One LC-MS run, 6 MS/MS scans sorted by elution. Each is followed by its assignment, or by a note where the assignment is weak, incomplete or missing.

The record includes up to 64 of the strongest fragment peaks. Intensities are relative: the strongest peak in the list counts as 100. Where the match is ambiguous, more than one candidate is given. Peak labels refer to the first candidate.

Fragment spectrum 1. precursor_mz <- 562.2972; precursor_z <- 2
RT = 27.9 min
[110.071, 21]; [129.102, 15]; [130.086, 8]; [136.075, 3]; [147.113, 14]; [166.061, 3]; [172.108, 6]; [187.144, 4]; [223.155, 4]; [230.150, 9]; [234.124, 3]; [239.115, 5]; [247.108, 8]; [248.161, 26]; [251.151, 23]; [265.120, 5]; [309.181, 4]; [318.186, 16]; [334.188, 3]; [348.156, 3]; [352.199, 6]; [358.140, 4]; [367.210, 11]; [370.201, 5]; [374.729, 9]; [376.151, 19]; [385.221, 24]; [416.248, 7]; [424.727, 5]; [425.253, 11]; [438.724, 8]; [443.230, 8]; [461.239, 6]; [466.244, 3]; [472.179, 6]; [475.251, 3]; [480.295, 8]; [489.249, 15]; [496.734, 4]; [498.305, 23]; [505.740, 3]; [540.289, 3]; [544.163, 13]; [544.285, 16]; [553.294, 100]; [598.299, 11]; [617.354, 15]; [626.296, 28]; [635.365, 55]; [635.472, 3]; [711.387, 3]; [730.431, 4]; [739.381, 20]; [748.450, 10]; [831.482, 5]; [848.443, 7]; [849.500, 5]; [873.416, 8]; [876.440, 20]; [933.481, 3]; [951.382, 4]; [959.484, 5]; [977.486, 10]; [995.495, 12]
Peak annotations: Imm-H at 110.071, y1-H2O at 129.102, y1-NH3 at 130.086, Imm-Y at 136.075, y1 at 147.113, IH-CO internal at 223.155, y2-H2O at 230.150, HT internal at 239.115, a2 at 247.108, y2 at 248.161, IH internal at 251.151, YT internal at 265.120, y5-H2O^2 at 309.181, y5^2 at 318.186, TIH-H2O internal at 334.188, a3 at 348.156, TIH internal at 352.199, b3-H2O at 358.140, y3-H2O at 367.210, y6^2 at 374.729, b3 at 376.151, y3 at 385.221, y7-H2O^2 at 416.248, y7^2 at 425.253, b7^2 at 438.724, y4-H2O at 480.295, b8^2 at 489.249, y4 at 498.305, parent-H2O^2 at 553.294, a5 at 598.299, y5-H2O at 617.354, b5 at 626.296, y5 at 635.365, a6 at 711.387, b6 at 739.381, y6 at 748.450, y7-H2O at 831.482, a7 at 848.443, y7 at 849.500, b7 at 876.440, b8-H2O at 959.484, b8 at 977.486
Proposed sequence: (-18.01)-EYTIHLHTK - 0.75

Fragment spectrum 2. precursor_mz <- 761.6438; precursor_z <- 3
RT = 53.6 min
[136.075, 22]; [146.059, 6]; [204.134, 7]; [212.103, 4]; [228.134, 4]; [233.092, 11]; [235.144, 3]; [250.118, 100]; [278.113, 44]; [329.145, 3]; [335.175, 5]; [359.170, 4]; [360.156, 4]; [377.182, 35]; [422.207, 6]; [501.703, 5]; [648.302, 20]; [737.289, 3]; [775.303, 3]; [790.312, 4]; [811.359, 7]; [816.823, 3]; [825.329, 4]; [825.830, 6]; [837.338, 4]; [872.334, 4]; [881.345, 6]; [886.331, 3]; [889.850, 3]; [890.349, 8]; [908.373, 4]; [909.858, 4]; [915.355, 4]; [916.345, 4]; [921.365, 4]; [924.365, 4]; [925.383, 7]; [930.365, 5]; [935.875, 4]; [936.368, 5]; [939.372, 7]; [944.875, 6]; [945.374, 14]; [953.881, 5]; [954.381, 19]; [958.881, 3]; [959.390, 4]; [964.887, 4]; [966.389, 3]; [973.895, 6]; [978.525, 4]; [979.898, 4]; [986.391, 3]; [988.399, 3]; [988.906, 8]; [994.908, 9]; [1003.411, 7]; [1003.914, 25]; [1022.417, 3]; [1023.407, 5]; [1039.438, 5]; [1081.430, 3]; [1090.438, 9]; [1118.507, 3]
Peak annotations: Imm-Y at 136.075, y2 at 204.134, VQ internal at 228.134, a2 at 250.118, b2 at 278.113, y3 at 335.175, b3-H2O at 359.170, b3-NH3 at 360.156, b3 at 377.182, y4 at 422.207, y6 at 648.302, y7 at 811.359, y16^2 at 889.850, y8-NH3 at 908.373, y17-H2O^2 at 944.875, y17^2 at 953.881, y18^2 at 1003.411, y9-NH3 at 1022.417
Proposed sequence: NYVQEASAISQNNYPESMGK with an iron(III) ion in place of three protons (+52.911 Da); the site is not settled - 0.40

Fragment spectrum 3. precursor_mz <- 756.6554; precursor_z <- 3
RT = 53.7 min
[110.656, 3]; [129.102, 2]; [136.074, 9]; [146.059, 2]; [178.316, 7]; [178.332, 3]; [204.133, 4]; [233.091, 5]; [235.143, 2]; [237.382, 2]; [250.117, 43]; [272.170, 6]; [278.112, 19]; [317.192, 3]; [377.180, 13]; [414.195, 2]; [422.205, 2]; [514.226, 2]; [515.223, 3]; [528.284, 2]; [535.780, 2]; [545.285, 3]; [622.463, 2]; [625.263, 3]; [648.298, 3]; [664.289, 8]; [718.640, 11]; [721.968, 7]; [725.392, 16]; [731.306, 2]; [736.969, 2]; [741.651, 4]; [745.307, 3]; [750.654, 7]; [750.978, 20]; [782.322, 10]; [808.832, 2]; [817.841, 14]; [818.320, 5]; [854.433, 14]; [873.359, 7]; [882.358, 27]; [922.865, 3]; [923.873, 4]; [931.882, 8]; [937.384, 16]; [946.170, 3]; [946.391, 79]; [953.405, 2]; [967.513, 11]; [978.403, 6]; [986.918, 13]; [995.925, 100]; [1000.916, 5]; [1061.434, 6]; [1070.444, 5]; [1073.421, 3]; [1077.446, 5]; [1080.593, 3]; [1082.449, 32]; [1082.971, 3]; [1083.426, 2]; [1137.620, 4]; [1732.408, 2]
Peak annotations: y1-H2O at 129.102, Imm-Y at 136.074, y2 at 204.133, a2 at 250.117, b2 at 278.112, b3 at 377.180, y4 at 422.205, y18^3 at 664.289, y19^3 at 718.640, parent-H2O^3 at 750.654, parent-NH3^3 at 750.978, y14^2 at 782.322, y15-H2O^2 at 808.832, y15^2 at 817.841, y16-H2O^2 at 873.359, y16^2 at 882.358, y17-H2O^2 at 937.384, y17^2 at 946.391, y18-H2O^2 at 986.918, y18^2 at 995.925, y19^2 at 1077.446
Proposed sequence: NYVQEASAISQNNYPESMGK with a calcium ion in place of two protons (+37.947 Da) (unlocalised) - 0.40

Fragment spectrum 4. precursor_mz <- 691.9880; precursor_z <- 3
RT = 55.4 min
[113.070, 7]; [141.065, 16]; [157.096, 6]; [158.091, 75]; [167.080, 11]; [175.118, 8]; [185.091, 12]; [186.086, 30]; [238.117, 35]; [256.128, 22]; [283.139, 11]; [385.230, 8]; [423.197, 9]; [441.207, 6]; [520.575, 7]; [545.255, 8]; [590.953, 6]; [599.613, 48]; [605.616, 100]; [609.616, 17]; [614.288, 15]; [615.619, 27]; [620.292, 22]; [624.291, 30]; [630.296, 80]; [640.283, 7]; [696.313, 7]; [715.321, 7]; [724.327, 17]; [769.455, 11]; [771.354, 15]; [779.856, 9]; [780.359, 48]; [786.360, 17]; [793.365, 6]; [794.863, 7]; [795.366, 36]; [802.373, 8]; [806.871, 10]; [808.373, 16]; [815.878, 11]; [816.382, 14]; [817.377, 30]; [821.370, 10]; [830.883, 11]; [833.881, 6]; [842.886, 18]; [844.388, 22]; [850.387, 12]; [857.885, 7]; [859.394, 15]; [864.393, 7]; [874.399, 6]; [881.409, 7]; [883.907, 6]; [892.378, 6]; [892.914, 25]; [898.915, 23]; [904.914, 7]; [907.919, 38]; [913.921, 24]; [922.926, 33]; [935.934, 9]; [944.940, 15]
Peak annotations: none made
Proposed sequence: no confident match

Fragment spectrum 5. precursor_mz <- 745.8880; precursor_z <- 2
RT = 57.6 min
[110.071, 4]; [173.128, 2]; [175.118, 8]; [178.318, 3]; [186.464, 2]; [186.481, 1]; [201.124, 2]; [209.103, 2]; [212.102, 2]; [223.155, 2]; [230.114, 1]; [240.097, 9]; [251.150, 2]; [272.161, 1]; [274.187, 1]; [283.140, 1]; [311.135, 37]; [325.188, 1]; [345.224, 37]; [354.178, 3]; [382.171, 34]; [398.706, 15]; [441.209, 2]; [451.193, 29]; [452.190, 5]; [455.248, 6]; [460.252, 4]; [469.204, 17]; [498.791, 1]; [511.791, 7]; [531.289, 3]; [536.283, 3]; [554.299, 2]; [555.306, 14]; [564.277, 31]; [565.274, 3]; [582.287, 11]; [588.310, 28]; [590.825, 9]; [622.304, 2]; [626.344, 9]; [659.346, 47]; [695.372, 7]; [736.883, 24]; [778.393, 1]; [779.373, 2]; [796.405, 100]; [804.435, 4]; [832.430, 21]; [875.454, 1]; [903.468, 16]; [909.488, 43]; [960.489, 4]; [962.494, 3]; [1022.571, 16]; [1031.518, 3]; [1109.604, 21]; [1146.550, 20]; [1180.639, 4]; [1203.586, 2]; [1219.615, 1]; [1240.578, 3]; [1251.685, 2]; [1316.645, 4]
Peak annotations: Imm-H at 110.071, SL-CO internal at 173.128, y1 at 175.118, SL internal at 201.124, HA internal at 209.103, a2 at 212.102, IH-CO internal at 223.155, AAS internal at 230.114, b2 at 240.097, IH internal at 251.150, ASL internal at 272.161, a3 at 283.140, b3 at 311.135, y3 at 345.224, a4 at 354.178, b4 at 382.171, y8^2 at 398.706, a5 at 441.209, b5-H2O at 451.193, y9^2 at 455.248, y4 at 460.252, b5 at 469.204, y10^2 at 511.791, y5 at 531.289, y11^2 at 555.306, b6-H2O at 564.277, b6 at 582.287, y6 at 588.310, y12^2 at 590.825, y13^2 at 626.344, y7 at 659.346, b7 at 695.372, parent-H2O^2 at 736.883, y8-H2O at 778.393, y8-NH3 at 779.373, y8 at 796.405, a8 at 804.435, b8 at 832.430, b9 at 903.468, y9 at 909.488, b10 at 960.489, y10 at 1022.571, b11 at 1031.518, y11 at 1109.604, b12 at 1146.550, y12 at 1180.639, y13 at 1251.685
Proposed sequence: (-18.01)-EQAASLIHAGADGLR - 0.75

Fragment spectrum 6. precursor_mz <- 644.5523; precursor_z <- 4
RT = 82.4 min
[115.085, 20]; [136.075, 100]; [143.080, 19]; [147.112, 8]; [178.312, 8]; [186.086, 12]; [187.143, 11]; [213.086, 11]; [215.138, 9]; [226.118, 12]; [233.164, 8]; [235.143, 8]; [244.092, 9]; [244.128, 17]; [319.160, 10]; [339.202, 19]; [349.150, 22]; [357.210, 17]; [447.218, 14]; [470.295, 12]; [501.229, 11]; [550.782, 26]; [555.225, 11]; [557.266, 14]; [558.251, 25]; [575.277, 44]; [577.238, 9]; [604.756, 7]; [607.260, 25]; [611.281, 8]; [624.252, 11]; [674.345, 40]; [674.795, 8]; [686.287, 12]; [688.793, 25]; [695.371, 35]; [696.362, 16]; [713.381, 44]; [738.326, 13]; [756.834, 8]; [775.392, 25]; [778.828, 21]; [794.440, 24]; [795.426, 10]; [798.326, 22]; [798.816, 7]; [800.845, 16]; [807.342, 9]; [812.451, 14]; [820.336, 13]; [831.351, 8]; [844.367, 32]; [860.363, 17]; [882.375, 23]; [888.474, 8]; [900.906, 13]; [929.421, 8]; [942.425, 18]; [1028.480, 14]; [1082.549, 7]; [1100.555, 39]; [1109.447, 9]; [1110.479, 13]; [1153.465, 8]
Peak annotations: a2 at 115.085, Imm-Y at 136.075, b2 at 143.080, y1 at 147.112, GQ internal at 186.086, TL-CO internal at 187.143, TL internal at 215.138, b3-H2O at 226.118, NE internal at 244.092, b3 at 244.128, y3 at 319.160, b4-H2O at 339.202, YGQ internal at 349.150, b4 at 357.210, y4 at 447.218, b5 at 470.295, y5-H2O at 557.266, y5-NH3 at 558.251, y5 at 575.277, y10^2 at 577.238, y6 at 674.345, b7-H2O at 695.371, b7-NH3 at 696.362, b7 at 713.381, y7 at 775.392, b8-H2O at 794.440, b8-NH3 at 795.426, y14^2 at 800.845, b8 at 812.451, y15^2 at 882.375, y8 at 888.474, y10 at 1153.465
Proposed sequence: AATLINEVYGQYVPDLTVQQGDK + an iron(III) ion in place of three protons (+52.911 Da) (site open) - 0.90

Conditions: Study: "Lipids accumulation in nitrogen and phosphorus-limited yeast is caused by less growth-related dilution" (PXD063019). The study covers Yarrowia lipolytica and Rhodotorula toruloides. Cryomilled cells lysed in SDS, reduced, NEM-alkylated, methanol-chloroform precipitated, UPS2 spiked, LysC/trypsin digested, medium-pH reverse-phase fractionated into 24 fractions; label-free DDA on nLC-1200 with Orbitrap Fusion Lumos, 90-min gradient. Experimental condition: strain: IFO0880; material: cells; method: label-free data-dependent acquisition, Orbitrap Fusion Lumos. Proteins were subjected to digestion with trypsin. The method of fragmentation was HCD.